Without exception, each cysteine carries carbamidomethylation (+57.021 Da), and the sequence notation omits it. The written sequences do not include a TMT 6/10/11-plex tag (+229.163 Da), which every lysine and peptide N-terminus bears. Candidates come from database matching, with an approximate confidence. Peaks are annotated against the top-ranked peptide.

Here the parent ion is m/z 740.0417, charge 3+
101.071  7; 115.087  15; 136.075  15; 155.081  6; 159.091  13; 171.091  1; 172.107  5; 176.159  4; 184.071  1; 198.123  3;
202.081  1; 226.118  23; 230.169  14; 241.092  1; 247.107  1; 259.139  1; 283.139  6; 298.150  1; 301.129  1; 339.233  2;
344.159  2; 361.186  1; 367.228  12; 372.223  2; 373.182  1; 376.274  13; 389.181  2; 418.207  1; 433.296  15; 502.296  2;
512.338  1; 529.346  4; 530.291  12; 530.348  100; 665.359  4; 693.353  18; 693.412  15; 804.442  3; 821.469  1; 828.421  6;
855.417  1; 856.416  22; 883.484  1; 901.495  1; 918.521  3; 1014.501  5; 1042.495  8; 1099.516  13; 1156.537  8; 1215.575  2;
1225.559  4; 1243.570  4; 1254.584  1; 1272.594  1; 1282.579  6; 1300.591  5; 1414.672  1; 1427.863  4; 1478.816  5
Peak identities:
mz,ion
376.27,y(1)
433.30,y(2)
530.35,y(3)
693.41,y(4)
821.47,y(5)
918.52,y(6)
367.23,b(1)
530.29,b(2)
693.35,b(3)
856.42,b(4)
1042.50,b(5)
1099.52,b(6)
1156.54,b(7)
1243.57,b(8)
1300.59,b(9)
512.34,y(3)-18
804.44,y(5)-17
901.50,y(6)-17
1225.56,b(8)-18
1282.58,b(9)-18
339.23,a(1)
502.30,a(2)
665.36,a(3)
828.42,a(4)
1014.50,a(5)
1215.58,a(8)
1272.59,a(9)
155.08,internal-GP
184.07,internal-GGS-18
198.12,internal-PQ-28
202.08,internal-GGS
226.12,internal-PQ
283.14,internal-GPQ
301.13,internal-WGG
389.18,internal-PQY
101.07,immonium Q
136.08,immonium Y
159.09,immonium W
230.17,cleaved tag
Proposed peptide: HYYYWGGSGPQYPGK [99%]
Chemical formula: C101[13C]8H146N22[15N]2O26 | Backbone bonds with an ion: 14 of 14 | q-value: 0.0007 | Protein: Neurexin-4 (NEMVEDRAFT_v1g240263, A7RRW5) | Location: 581-595 | Precursor neutral mass: 2217.103 Da

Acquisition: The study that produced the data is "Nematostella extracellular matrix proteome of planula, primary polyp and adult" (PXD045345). Species of origin: Nematostella vectensis. The enzyme used for digestion was trypsin. The instrument in this experiment was Q Exactive.